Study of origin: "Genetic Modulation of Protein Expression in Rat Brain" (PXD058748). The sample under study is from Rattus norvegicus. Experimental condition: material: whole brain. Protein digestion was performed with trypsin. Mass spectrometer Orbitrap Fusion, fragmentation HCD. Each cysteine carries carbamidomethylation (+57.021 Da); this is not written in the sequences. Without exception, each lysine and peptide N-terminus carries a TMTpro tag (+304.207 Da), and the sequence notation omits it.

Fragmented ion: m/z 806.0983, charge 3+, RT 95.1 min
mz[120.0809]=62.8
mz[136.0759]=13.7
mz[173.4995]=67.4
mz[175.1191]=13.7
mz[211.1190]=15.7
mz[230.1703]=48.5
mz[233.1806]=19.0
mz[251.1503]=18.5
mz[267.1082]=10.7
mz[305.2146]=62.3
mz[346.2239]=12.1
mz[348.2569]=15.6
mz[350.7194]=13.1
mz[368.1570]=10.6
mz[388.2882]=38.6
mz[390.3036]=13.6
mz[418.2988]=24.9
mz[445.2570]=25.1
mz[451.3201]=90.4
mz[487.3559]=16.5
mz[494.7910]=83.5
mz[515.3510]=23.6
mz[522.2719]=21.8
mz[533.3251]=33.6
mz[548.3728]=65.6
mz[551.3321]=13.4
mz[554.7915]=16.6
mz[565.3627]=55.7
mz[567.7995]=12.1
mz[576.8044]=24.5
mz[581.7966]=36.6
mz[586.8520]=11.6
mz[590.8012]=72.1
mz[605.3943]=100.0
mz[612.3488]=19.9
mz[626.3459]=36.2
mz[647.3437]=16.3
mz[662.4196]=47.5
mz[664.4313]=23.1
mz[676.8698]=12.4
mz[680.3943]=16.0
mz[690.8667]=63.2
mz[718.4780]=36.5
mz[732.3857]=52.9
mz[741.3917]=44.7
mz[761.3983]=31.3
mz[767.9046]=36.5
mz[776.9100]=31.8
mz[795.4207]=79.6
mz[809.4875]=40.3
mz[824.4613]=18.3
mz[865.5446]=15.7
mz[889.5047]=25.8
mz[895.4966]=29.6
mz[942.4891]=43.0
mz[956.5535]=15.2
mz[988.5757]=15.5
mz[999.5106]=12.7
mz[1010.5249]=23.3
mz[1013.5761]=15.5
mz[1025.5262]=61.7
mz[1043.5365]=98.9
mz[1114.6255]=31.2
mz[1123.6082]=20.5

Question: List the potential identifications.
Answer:
1. IDFDFTHLIDACVNK (very high)

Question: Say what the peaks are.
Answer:
| m/z | ion |
|---|---|
| 120.0809 | imm F |
| 305.2146 | tag ion |
| 390.3036 | a1 |
| 418.2988 | b1 |
| 451.3201 | y1 |
| 533.3251 | b2 |
| 565.3627 | y2 |
| 581.7966 | b7-H2O++ |
| 590.8012 | b7++ |
| 647.3437 | b8++ |
| 664.4313 | y3 |
| 680.3943 | b3 |
| 761.3983 | b10++ |
| 795.4207 | b4 |
| 824.4613 | y4 |
| 895.4966 | y5 |
| 942.4891 | b5 |
| 1010.5249 | y6 |
| 1025.5262 | b6-H2O |
| 1043.5365 | b6 |
| 1123.6082 | y7 |

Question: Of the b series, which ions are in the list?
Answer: b1, b2, b3, b4, b5, b6, b7, b8 and b10.

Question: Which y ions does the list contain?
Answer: y1, y2, y3, y4, y5, y6 and y7.

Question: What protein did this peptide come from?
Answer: Diaphanous-related formin 2 (Diaph2, A0A8I5ZUN2), residues 482 to 496 (not unique: other genes encoding it, 1).